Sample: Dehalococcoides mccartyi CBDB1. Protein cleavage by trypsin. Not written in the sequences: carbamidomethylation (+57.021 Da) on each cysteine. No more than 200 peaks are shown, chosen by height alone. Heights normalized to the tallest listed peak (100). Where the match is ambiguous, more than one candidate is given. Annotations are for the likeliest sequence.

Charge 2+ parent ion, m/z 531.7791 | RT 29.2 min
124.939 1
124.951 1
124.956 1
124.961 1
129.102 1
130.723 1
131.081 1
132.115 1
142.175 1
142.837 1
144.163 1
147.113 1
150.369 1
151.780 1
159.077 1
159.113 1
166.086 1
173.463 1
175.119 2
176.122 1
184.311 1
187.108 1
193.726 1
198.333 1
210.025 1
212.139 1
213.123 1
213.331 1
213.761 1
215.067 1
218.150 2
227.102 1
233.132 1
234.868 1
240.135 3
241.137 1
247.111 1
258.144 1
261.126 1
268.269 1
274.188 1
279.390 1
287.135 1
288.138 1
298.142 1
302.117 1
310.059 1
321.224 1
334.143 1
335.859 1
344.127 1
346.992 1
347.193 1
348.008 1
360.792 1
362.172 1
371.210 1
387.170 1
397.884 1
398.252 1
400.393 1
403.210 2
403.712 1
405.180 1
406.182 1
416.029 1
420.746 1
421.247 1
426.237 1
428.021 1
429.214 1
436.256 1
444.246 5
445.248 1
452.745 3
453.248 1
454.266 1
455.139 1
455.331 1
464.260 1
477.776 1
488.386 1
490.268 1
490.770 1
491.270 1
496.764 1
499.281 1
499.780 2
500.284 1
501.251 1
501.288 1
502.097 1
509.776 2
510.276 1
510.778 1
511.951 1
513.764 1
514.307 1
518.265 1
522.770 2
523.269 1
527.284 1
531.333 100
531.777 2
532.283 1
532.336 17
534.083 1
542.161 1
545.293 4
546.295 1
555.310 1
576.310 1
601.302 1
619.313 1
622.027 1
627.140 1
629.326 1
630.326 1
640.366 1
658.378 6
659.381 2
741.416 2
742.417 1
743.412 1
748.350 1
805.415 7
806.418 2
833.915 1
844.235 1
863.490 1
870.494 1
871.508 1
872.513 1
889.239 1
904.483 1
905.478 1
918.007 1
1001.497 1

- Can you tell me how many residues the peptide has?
  Its length is 10 residues.

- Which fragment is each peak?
  129.102 -> y1-H2O, 131.081 -> a2, 147.113 -> y1, 159.077 -> b2, 159.113 -> int(SV-CO), 187.108 -> int(SV), 218.150 -> y2, 227.102 -> int(PE), 233.132 -> int(M[+15.9949]L-CO), 240.135 -> b3-H2O, 241.137 -> b3-H2O M+1, 247.111 -> int(VM[+15.9949]), 258.144 -> b3, 261.126 -> int(M[+15.9949]L), 298.142 -> int(PEA), 334.143 -> int(SVM[+15.9949]), 347.193 -> y3, 362.172 -> int(M[+15.9949]LT), 371.210 -> y7-CH4SO++, 387.170 -> b4-H2O, 403.210 -> y7++, 403.712 -> y7++ M+1, 405.180 -> b4, 406.182 -> b4 M+1, 420.746 -> y8-CH4SO++, 426.237 -> y4-H2O, 444.246 -> y4, 445.248 -> y4 M+1, 452.745 -> y8++, 453.248 -> y8++ M+1, 454.266 -> b5-CH4SO, 490.268 -> a5, 499.780 -> precursor-CH4SO++, 500.284 -> precursor-CH4SO++ M+1, 518.265 -> b5, 522.770 -> precursor-H2O++, 523.269 -> precursor-H2O++ M+1, 527.284 -> y5-H2O, 531.777 -> precursor++, 532.283 -> precursor++ M+1, 545.293 -> y5, 546.295 -> y5 M+1, 601.302 -> b6-H2O, 619.313 -> b6, 640.366 -> y6-H2O, 658.378 -> y6, 659.381 -> y6 M+1, 741.416 -> y7-CH4SO, 742.417 -> y7-CH4SO M+1, 805.415 -> y7, 806.418 -> y7 M+1, 904.483 -> y8

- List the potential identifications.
  ASVM[+15.9949]LTPEAK, confident

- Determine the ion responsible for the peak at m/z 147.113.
  The peak at m/z 147.113 is y1: the last residue (K), charge 1+.

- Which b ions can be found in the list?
  b2, b3, b4, b5 and b6.

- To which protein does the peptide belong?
  Hydrogenase assembly chaperone HypC (hypC, A0A916KN94), residues 28 to 37.

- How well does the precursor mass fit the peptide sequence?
  The theoretical m/z is 531.7786, which gives an error of +0.9 ppm.